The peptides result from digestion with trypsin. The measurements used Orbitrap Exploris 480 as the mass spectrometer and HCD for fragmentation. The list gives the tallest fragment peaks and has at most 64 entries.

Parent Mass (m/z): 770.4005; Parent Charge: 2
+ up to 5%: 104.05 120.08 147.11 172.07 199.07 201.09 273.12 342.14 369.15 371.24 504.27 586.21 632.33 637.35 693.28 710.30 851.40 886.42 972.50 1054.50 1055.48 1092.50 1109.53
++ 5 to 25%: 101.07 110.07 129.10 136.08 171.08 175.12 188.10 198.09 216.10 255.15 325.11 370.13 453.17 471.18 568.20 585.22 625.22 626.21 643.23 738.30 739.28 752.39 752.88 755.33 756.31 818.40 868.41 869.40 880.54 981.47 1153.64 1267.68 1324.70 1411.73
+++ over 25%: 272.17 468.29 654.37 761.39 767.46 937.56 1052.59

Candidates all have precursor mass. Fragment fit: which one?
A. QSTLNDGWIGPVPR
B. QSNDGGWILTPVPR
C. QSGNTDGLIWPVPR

C - QSGNTDGLIWPVPR. Matching the b and y ions to the spectrum gives 7 for A, 7 for B and 16 for C.

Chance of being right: 99%
Matched peaks: 175.12 y1; 272.17 y2; 371.24 y3; 468.29 y4; 654.37 y5; 767.46 y6; 880.54 y7; 937.56 y8; 1052.59 y9; 1153.64 y10; 1267.68 y11; 1324.70 y12; 1411.73 y13; 216.10 b2; 273.12 b3; 886.42 b9; 255.15 y2-17; 637.35 y5-17; 198.09 b2-18; 199.07 b2-17; 369.15 b4-18; 370.13 b4-17; 471.18 b5-17; 585.22 b6-18; 586.21 b6-17; 643.23 b7-17; 755.33 b8-18; 756.31 b8-17; 868.41 b9-18; 869.40 b9-17; 1054.50 b10-18; 1055.48 b10-17; 101.07 a1; 188.10 a2; 761.39 p-18^2; 172.07 int. GN
Probably mixed in: ETAEQYWQDLEK/2 at m/z 770.35, with 147.11 y1; 504.27 y4; 632.33 y5; 818.40 y6; 981.47 y7; 1109.53 y8